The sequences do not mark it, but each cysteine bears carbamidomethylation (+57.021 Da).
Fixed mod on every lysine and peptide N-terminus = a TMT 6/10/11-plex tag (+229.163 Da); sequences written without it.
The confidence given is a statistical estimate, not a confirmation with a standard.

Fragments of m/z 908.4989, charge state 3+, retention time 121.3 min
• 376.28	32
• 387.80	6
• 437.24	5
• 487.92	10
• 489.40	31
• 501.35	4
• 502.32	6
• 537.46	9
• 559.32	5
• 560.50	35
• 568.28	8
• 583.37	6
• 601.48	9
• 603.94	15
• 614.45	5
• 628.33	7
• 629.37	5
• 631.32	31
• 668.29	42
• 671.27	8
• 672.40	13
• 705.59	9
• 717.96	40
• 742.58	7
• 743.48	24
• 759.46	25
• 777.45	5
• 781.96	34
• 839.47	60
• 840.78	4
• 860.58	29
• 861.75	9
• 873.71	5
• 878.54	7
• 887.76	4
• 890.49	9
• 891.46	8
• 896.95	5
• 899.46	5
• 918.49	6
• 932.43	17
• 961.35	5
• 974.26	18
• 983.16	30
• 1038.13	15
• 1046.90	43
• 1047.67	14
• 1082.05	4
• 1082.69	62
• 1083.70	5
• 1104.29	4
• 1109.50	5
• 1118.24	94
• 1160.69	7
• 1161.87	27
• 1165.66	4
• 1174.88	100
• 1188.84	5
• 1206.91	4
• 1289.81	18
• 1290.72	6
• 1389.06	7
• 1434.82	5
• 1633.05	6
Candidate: GAPIHSVTVDEVQDWTQAAIK (0.99)
PTMs: only the fixed ones | Calculated mass: 2722.4696 Da | Bonds covered: 14 of 20 | Source protein: Lupus brain antigen (PAPYR_5021, A0ABQ8UKL9) | Protein's organism: Paratrimastix pyriformis | Observed mass: 2722.475 Da
Annotated peaks: 376.28 (y1), 487.92 (b8-H2O++), 489.40 (y2), 537.46 (b9-H2O++), 560.50 (y3), 568.28 (b4), 603.94 (b10++), 614.45 (y4-NH3), 631.32 (y4), 668.29 (b11++), 705.59 (b5), 717.96 (b12++), 742.58 (y5-NH3), 759.46 (y5 or y11++), 781.96 (b13++), 839.47 (b14++), 860.58 (y6), 861.75 (y6 M+1), 932.43 (b15++), 974.26 (b16-H2O++), 983.16 (b16++), 1038.13 (b17-H2O++), 1046.90 (y7 or b17++), 1082.69 (b18++), 1118.24 (b19++), 1161.87 (y8), 1165.66 (b20-H2O++), 1174.88 (b20++), 1206.91 (b10), 1289.81 (y9), 1290.72 (y9 M+1), 1434.82 (b12), 1633.05 (y12)

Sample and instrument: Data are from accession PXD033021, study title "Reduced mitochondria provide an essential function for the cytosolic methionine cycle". This sample is of Paratrimastix pyriformis origin. Experimental condition: material: cells; tmt channels: differential centrifugation subcellular fractions (LOPIT). The protease here was trypsin. Acquisition details: instrument Orbitrap Fusion, fragmentation CID. Fragment tolerance: 0.5 m/z.